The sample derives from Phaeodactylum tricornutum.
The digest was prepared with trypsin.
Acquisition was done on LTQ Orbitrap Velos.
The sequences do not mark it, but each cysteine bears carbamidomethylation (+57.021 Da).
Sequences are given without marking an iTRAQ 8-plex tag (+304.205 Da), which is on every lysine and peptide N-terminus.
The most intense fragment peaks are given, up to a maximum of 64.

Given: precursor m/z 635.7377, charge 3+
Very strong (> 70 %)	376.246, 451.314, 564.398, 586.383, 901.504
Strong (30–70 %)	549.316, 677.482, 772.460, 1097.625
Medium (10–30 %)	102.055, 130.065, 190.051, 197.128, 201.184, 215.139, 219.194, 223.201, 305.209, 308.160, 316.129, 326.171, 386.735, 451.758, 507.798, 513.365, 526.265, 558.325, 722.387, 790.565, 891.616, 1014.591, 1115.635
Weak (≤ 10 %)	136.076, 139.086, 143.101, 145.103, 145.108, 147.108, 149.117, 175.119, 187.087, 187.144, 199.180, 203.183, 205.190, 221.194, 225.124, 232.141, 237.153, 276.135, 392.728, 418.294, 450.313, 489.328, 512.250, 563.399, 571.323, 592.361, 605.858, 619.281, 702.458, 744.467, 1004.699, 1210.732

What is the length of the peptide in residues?
It contains 11 residues.

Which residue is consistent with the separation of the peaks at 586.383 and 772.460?
They sit 186.077 apart, and that matches tryptophan (W) (residue mass 186.079).

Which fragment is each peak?
451.314 → y1 +K
564.398 → y2 +L
677.482 → y3 +L
790.565 → y4 +L
891.616 → y5 +T
1004.699 → y6 +L
376.246 → b1 +A
586.383 → b3 +PL
772.460 → b4 +W
901.504 → b5 +E
1014.591 → b6 +L
1115.635 → b7 +T
1097.625 → b7-H2O
744.467 → a4
187.144 → int. LT-CO
197.128 → int. LT-H2O
215.139 → int. LT
316.129 → int. WE
526.265 → int. PLWE
102.055 → imm. E
305.209 → tag ion

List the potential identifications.
APLWELTLLLK [confident]

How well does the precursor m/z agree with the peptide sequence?
The expected m/z is 635.7393, making the error -2.5 ppm.